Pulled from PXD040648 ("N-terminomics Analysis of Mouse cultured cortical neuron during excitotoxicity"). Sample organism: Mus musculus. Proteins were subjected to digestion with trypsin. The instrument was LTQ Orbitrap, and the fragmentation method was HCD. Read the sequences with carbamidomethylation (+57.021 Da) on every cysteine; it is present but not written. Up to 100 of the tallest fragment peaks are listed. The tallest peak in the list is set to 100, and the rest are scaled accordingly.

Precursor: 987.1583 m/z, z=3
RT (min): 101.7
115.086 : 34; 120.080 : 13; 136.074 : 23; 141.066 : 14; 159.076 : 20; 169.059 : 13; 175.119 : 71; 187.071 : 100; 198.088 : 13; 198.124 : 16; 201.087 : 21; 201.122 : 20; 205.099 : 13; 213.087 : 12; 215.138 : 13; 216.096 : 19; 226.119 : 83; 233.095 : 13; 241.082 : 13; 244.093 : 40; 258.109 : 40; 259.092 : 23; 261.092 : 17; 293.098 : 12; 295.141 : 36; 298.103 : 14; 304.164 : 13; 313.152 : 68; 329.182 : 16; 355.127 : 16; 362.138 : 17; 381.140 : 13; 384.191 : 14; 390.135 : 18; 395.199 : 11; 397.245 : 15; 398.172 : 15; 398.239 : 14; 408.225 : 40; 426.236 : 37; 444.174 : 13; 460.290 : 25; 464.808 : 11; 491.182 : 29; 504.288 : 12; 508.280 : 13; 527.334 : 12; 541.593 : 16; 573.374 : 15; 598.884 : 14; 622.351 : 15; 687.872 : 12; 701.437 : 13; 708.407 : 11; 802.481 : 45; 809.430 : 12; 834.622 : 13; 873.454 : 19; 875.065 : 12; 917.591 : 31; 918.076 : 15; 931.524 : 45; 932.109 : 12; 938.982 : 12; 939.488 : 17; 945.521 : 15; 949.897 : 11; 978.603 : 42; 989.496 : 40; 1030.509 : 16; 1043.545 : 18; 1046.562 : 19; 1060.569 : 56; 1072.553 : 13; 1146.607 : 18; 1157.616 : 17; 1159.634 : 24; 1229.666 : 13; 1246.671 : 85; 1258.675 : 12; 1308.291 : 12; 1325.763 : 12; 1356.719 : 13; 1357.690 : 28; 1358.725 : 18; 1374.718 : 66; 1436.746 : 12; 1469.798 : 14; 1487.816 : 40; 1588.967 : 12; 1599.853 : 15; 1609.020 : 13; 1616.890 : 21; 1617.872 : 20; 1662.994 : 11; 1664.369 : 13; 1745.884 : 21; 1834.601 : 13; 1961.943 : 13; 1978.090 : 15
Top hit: GEGEAPQSLLTMEEIQSVEETQIK(me2)ER, 0.90
Molecular formula: C124H207N33O48S | Calculated mass: 2958.4492 Da | Precursor mass error: +1.3 ppm | Intensity explained: 63% | Bonds covered: 18 of 25 | Source protein: Beta-adrenergic receptor kinase 1 (Grk2, Q99MK8) | Residues: 592-617 | Measured neutral mass: 2958.453 Da | Stretches of unproven order: G1-E2, E4-A5, P6-L10
Annotated peaks:
| m/z | ion |
|---|---|
| 175.119 | y1+ |
| 304.164 | y2+ |
| 460.290 | y3+ |
| 573.374 | y4+ |
| 701.437 | y5+ |
| 802.481 | y6+ |
| 931.524 | y7+ |
| 1060.569 | y8+ |
| 1159.634 | y9+ |
| 1246.671 | y10+ |
| 1374.718 | y11+ |
| 687.872 | y11++ |
| 1487.816 | y12+ |
| 1745.884 | y14+ |
| 873.454 | y14++ |
| 938.982 | y15++ |
| 989.496 | y16++ |
| 187.071 | b2+ |
| 244.093 | b3+ |
| 444.174 | b5+ |
| 1043.545 | y8-NH3+ |
| 1356.719 | y11-H2O+ |
| 1357.690 | y11-NH3+ |
| 1469.798 | y12-H2O+ |
| 169.059 | b2-H2O+ |
| 355.127 | b4-H2O+ |
| 159.076 | a2+ |
| 216.096 | a3+ |
| 198.124 | internal-PQ-CO |
| 201.087 | internal-EA |
| 201.122 | internal-SL |
| 205.099 | internal-TM-CO |
| 215.138 | internal-LT |
| 226.119 | internal-PQ |
| 233.095 | internal-TM |
| 241.082 | internal-EE-H2O |
| 258.109 | internal-GEA |
| 259.092 | internal-EE |
| 261.092 | internal-ME |
| 295.141 | internal-PQS-H2O |
| 313.152 | internal-PQS |
| 329.182 | internal-QSL |
| 362.138 | internal-TME |
| 384.191 | internal-APQS |
| 390.135 | internal-MEE |
| 426.236 | internal-PQSL |
| 491.182 | internal-TMEE |
| 939.488 | y15++ 13C |